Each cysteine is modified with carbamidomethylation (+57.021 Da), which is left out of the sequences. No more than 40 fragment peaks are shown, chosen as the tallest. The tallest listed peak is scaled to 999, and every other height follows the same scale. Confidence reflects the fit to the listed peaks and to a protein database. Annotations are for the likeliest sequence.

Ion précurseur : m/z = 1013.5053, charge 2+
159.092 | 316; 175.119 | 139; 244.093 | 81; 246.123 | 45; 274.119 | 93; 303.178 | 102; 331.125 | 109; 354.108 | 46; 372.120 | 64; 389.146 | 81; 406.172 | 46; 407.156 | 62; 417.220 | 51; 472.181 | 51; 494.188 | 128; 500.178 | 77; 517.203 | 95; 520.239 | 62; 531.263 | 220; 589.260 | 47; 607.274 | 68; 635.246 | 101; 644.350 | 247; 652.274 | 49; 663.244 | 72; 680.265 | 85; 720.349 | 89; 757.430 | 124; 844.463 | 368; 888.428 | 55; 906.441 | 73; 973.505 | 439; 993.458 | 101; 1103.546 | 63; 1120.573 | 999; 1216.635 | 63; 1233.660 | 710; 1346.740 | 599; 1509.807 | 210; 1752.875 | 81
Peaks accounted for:
m/z 175.119: y1 +R
m/z 303.178: y2 +Q
m/z 417.220: y3 +N
m/z 531.263: y4 +N
m/z 644.350: y5 +L
m/z 757.430: y6 +L
m/z 844.463: y7 +S
m/z 973.505: y8 +E
m/z 1120.573: y9 +F
m/z 1233.660: y10 +L
m/z 1346.740: y11 +L
m/z 1509.807: y12 +Y
m/z 1752.875: y14 +DQ
m/z 274.119: b2 +WS
m/z 389.146: b3 +D
m/z 517.203: b4 +Q
m/z 680.265: b5 +Y
m/z 906.441: b7 +LL
m/z 1103.546: y9-NH3
m/z 1216.635: y10-NH3
m/z 500.178: b4-NH3
m/z 663.244: b5-NH3
m/z 888.428: b7-H2O
m/z 246.123: a2
m/z 652.274: a5
m/z 244.093: internal DQ
m/z 331.125: internal SDQ
m/z 407.156: internal DQY
m/z 494.188: internal SDQY
m/z 520.239: internal DQYL
m/z 159.092: imm W
Peptide call: WSDQYLLFESLLNNQR [99%]
PTMs: none
Formula: C92H136N24O28
Mass error: +0.2 ppm
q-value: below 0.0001
From protein: Uncharacterized protein (EHI_177440, C4LY47)
Position in protein: 696-711
Measured neutral mass: 2024.996 Da

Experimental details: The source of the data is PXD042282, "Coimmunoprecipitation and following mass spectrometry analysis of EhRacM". Species of origin: Entamoeba histolytica HM-1:IMSS. Experimental condition: strain: HM-1:IMSS; material: trophozoites; genotype: HA-EhRacM overexpression; treatment: DSP crosslinking; medium: BIS medium; extract: anti-HA co-immunoprecipitation eluate. Cleavage enzyme: trypsin. The mass spectrometer used for acquisition was Orbitrap Fusion Lumos.